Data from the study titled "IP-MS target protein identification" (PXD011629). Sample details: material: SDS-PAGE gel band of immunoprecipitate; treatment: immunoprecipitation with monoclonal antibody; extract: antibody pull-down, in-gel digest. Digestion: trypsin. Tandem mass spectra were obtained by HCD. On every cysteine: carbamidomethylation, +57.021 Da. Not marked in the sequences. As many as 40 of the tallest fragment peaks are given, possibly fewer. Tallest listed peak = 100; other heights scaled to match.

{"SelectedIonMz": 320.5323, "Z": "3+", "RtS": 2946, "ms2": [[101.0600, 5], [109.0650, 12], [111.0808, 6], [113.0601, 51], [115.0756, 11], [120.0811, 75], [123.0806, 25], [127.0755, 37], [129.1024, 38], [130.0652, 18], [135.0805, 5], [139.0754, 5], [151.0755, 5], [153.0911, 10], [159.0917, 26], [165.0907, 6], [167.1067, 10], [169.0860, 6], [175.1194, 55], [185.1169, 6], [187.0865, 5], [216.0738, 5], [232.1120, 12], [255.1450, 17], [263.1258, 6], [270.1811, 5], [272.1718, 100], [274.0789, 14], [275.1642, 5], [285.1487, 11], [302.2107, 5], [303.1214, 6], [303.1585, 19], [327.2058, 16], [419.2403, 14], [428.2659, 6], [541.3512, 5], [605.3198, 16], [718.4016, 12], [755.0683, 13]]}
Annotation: 175.12: y1+ +R, 272.17: y2+ +P, 419.24: y3+ +F, 605.32: y4+ +W, 303.16: y4++, 718.40: y5+ +L, 541.35: b4+, 255.15: y2-NH3+, 428.27: int(KLW), 120.08: immonium F, 159.09: immonium W
Top candidate: LKLWFPR, 0.99
Chemical formula: C49H74N12O8 | Monoisotopic mass: 958.5753 Da | Precursor mass error: -0.2 ppm | Share of listed intensity explained: 49% | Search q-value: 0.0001 | From protein: Evolutionarily conserved signaling intermediate in Toll pathway, mitochondrial (ECSIT, Q9BQ95) | Species: Homo sapiens | Measured neutral mass: 958.575 Da | Order not shown by the fragments: L1-K2